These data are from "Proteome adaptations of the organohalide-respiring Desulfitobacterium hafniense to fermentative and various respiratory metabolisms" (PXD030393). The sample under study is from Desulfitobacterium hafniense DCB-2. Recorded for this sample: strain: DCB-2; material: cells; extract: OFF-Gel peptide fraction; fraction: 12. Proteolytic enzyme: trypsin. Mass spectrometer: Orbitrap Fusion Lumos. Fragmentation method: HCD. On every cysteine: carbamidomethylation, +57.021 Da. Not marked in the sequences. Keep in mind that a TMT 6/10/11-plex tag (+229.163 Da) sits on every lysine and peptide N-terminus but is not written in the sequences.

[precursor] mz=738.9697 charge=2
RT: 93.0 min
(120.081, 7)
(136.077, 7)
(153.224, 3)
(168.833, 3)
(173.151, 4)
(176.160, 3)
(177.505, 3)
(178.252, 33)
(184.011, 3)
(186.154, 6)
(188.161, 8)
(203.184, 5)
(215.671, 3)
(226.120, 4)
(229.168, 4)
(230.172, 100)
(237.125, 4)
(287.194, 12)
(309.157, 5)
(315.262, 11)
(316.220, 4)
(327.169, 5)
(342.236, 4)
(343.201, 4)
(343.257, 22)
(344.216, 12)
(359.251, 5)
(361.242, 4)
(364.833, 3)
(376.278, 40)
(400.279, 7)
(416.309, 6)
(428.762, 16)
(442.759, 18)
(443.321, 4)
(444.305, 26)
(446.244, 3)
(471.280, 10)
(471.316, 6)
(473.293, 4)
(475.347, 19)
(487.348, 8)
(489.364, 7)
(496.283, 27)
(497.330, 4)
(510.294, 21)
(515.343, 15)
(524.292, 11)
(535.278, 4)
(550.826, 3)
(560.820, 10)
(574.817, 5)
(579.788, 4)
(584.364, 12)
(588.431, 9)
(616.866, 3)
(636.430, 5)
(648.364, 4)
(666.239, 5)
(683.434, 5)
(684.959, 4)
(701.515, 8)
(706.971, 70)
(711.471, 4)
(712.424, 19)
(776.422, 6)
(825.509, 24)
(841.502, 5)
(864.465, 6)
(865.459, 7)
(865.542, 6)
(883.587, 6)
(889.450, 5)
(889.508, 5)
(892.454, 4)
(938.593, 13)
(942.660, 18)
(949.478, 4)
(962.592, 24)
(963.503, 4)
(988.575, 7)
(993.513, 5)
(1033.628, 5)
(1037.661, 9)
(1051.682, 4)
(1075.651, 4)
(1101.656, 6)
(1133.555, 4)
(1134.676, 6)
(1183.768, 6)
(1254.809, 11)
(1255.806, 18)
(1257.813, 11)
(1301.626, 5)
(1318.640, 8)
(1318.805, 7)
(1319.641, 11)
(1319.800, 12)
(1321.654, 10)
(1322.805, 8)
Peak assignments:
* 376.278 = y(1)
* 475.347 = y(2)
* 588.431 = y(3)
* 701.515 = y(4)
* 942.660 = y(6)
* 287.194 = b(1)
* 535.278 = b(3)
* 648.364 = b(4)
* 776.422 = b(5)
* 889.508 = b(6)
* 1101.656 = b(8)
* 359.251 = y(1)-NH3
* 471.280 = b(3)-CH4SO
* 584.364 = b(4)-CH4SO
* 712.424 = b(5)-CH4SO
* 825.509 = b(6)-CH4SO
* 938.593 = b(7)-CH4SO
* 1037.661 = b(8)-CH4SO
* 706.971 = precursor-CH4SO^2
* 230.172 = tag ion
Matches: {"GM[+15.9949]TLQLIVK": 0.90}
PTMs: oxidation on M2 | Formula: C61[13C]8H123N13[15N]2O17S | Precursor error: +6.6 ppm | Bond coverage: 7 of 8 | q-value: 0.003 | Source protein: Phosphoglycerate mutase (Dhaf_2989, B8FYT9) | Measured neutral mass: 1475.925 Da | Order not fixed by the main ion series: M2-T3